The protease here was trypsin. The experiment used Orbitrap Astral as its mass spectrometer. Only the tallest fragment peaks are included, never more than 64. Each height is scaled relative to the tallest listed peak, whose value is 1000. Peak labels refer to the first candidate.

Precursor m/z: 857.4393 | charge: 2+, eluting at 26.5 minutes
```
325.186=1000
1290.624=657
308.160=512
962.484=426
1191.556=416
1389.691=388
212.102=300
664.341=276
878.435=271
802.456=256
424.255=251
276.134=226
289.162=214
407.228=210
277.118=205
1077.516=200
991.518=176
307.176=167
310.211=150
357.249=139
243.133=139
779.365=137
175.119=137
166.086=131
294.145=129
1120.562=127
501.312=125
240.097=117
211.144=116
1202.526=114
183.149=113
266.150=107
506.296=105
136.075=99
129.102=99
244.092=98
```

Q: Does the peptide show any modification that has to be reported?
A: Yes, the peptide is modified: carbamidomethylation on C8.

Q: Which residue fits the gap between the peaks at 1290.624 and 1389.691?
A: Observed 99.067, residue mass 99.068, matched to valine (V).

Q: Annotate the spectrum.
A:
y1 +R: 175.119
y2 +N: 289.162
y4 +LV: 501.312
y7 +PGF: 802.456
y8 +C[Carbamidomethyl]: 962.484
y9 +D: 1077.516
y10 +N: 1191.556
y11 +V: 1290.624
y12 +V: 1389.691
b2 +NP: 212.102
b3 +I: 325.186
b4 +V: 424.255
b3-H2O: 307.176
b3-NH3: 308.160
b4-NH3: 407.228
b5-NH3: 506.296
internal PI-CO: 183.149
internal PI: 211.144
internal PIV: 310.211

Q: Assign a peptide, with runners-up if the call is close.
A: NPIVVNDC[Carbamidomethyl]PGFLVNR
Reliability: 99%

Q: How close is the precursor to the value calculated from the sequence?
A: The calculated m/z equals 857.4407; accordingly, the error equals -1.6 ppm.